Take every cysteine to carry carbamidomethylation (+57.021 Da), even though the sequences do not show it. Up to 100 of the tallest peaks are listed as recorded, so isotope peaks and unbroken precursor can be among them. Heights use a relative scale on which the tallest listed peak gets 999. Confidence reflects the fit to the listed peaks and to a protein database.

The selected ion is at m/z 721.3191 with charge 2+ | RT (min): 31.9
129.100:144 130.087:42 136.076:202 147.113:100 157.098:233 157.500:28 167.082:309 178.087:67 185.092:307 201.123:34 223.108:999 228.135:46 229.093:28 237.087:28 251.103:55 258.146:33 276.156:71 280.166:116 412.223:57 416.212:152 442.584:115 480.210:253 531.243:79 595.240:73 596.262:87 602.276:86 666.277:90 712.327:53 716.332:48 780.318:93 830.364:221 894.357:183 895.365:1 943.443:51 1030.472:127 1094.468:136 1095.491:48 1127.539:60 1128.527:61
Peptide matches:
- SYPSLNNADGM[Oxidation]EK (confidence 0.99)
Mods: oxidation on M11; Formula: C59H92N16O24S; Calculated mass: 1440.6191 Da; Mass error: +3.1 ppm; Explained intensity: 85%; Bond coverage: 9 of 12; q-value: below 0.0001; Protein match: Phosphopentomutase (deoB, A0AAE6M909); Position in protein: 249-261; Residues the ladder does not order: S1-Y2, S4-L5, G10-M11
Peak annotations:
m/z 147.113: y1
m/z 276.156: y2
m/z 480.210: y4
m/z 595.240: y5
m/z 666.277: y6
m/z 780.318: y7
m/z 894.357: y8
m/z 1094.468: y10
m/z 596.262: y11 2+
m/z 251.103: b2
m/z 129.100: y1-H2O
m/z 130.087: y1-NH3
m/z 258.146: y2-H2O
m/z 416.212: y4-CH4SO
m/z 531.243: y5-CH4SO
m/z 602.276: y6-CH4SO
m/z 943.443: y9-CH4SO
m/z 1127.539: y11-CH4SO
m/z 830.364: b8-NH3
m/z 223.108: a2
m/z 157.098: internal PS-CO
m/z 167.082: internal PS-H2O
m/z 185.092: internal PS
m/z 201.123: internal SL
m/z 228.135: internal LN
m/z 229.093: internal NN
m/z 136.076: imm Y
m/z 895.365: y8 isotope

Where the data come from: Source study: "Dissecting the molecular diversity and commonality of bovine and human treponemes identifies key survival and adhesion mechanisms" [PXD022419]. The sample: material: cell pellet. The protease used was trypsin. MS used: Q Exactive.